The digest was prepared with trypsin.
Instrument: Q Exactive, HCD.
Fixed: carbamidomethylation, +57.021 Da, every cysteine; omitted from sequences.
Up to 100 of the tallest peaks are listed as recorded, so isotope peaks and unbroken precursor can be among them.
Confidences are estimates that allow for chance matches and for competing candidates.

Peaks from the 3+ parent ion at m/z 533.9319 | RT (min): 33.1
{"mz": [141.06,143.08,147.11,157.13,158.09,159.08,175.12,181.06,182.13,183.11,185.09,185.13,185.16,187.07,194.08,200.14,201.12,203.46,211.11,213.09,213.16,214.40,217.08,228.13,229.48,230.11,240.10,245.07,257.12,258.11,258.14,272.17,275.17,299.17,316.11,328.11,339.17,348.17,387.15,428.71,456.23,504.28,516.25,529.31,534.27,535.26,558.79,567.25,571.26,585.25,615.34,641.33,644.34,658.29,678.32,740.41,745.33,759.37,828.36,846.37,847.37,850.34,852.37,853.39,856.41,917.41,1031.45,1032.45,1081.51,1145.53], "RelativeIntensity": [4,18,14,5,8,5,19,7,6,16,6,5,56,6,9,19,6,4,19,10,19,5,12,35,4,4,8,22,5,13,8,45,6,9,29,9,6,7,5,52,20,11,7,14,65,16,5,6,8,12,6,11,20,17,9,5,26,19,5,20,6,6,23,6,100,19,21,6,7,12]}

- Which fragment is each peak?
  147.11 (y1), 200.14 (a2), 211.11 (b2-NH3), 228.13 (b2), 258.14 (y2-NH3), 275.17 (y2), 339.17 (b3-NH3), 504.28 (y4), 641.33 (y5), 678.32 (y11-NH3++), 740.41 (y6), 1145.53 (y9)

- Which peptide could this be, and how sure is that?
  #1 VQQVEEM[Oxidation]VHTQQK (99%)

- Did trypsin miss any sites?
  Zero missed sites.

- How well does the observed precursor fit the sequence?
  With a calculated m/z of 533.9314, the error comes to +1.0 ppm.

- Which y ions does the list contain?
  y1, y2, y4, y5, y6 and y9.